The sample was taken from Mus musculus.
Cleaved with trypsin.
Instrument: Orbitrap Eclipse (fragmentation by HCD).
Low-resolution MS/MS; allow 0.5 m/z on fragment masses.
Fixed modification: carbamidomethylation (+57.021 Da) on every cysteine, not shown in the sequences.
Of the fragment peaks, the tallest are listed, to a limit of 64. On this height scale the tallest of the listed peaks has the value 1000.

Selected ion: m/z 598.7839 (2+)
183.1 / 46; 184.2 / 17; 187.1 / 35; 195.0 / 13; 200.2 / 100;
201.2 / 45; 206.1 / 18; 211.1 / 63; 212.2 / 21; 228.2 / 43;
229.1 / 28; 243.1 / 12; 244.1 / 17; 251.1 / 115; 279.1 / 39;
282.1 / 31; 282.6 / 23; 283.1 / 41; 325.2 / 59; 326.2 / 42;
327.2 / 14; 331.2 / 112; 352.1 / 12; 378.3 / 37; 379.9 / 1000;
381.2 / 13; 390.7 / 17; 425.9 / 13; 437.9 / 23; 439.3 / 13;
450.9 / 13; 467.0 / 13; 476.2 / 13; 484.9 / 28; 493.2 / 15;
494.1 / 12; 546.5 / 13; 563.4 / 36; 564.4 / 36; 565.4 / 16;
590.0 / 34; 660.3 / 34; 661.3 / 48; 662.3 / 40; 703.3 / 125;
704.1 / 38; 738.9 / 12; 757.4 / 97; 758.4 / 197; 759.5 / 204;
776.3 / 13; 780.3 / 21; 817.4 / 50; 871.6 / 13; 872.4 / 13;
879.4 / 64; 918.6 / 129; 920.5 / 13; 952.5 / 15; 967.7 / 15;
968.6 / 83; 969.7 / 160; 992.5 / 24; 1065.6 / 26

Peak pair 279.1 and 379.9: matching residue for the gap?
The match is threonine (T): gap 100.8, residue mass 101.0.

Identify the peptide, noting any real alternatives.
MFTNPLDSSGK
Confidence: 0.99

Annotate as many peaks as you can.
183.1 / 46 unknown; 184.2 / 17 unknown; 187.1 / 35 y2-NH3; 195.0 / 13 unknown; 200.2 / 100 unknown;
201.2 / 45 unknown; 206.1 / 18 unknown; 211.1 / 63 unknown; 212.2 / 21 unknown; 228.2 / 43 unknown;
229.1 / 28 unknown; 243.1 / 12 unknown; 244.1 / 17 unknown; 251.1 / 115 a2; 279.1 / 39 b2;
282.1 / 31 unknown; 282.6 / 23 unknown; 283.1 / 41 unknown; 325.2 / 59 unknown; 326.2 / 42 unknown;
327.2 / 14 unknown; 331.2 / 112 unknown; 352.1 / 12 unknown; 378.3 / 37 y4; 379.9 / 1000 b3;
381.2 / 13 unknown; 390.7 / 17 unknown; 425.9 / 13 unknown; 437.9 / 23 unknown; 439.3 / 13 unknown;
450.9 / 13 unknown; 467.0 / 13 unknown; 476.2 / 13 unknown; 484.9 / 28 unknown; 493.2 / 15 unknown;
494.1 / 12 unknown; 546.5 / 13 unknown; 563.4 / 36 unknown; 564.4 / 36 unknown; 565.4 / 16 unknown;
590.0 / 34 precursor-H2O^2; 660.3 / 34 unknown; 661.3 / 48 unknown; 662.3 / 40 unknown; 703.3 / 125 y7;
704.1 / 38 unknown; 738.9 / 12 unknown; 757.4 / 97 unknown; 758.4 / 197 unknown; 759.5 / 204 unknown;
776.3 / 13 unknown; 780.3 / 21 unknown; 817.4 / 50 y8; 871.6 / 13 unknown; 872.4 / 13 unknown;
879.4 / 64 unknown; 918.6 / 129 y9; 920.5 / 13 unknown; 952.5 / 15 unknown; 967.7 / 15 unknown;
968.6 / 83 unknown; 969.7 / 160 unknown; 992.5 / 24 unknown; 1065.6 / 26 y10

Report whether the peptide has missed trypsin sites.
No, none.